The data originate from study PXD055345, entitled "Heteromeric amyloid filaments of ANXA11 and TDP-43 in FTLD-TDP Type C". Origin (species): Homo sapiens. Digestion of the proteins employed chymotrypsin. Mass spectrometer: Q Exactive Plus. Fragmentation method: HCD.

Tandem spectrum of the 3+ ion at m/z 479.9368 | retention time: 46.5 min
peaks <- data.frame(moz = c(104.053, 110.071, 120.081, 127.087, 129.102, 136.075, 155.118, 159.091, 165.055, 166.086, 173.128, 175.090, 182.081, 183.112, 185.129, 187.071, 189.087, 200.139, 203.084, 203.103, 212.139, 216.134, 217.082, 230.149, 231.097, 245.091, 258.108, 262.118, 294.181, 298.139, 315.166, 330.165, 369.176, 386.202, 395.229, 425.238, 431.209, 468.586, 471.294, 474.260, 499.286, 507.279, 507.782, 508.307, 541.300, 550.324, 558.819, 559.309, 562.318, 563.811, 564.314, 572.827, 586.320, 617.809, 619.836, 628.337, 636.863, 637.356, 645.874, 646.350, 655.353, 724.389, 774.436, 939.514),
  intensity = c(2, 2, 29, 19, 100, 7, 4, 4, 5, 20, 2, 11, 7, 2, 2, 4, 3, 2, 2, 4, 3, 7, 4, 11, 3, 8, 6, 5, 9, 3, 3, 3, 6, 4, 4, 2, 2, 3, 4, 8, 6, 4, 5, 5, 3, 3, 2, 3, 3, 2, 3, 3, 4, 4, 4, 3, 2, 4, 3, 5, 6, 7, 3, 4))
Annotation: y1 166.09, y2 294.18, y3 395.23, y4 508.31, y5 637.36, y6 724.39, y8 939.51, y10++ 562.32, y11++ 619.84, y12++ 655.35, b2 200.14, b3 315.17, b4 386.20, b5 499.29, b6 586.32, b12++ 636.86, y12-H2O++ 646.35, b2-NH3 183.11, b3-NH3 298.14, b4-NH3 369.18, b11-H2O++ 563.81, a5 471.29, prec-NH3+++ 474.26, internal ADA 258.11, internal SEL 330.17, immonium F 120.08
Peptide: KADAISKSELTKF
Estimated probability: 0.99
Chemical formula: C64H108N16O21 | Monoisotopic mass: 1436.7875 Da | Precursor error: +0.7 ppm | Matched intensity: 37% | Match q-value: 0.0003 | Protein match: Septin-6 (SEPTIN6, Q14141) | Specificity: one end was not made by the enzyme | Stretches of unproven order: none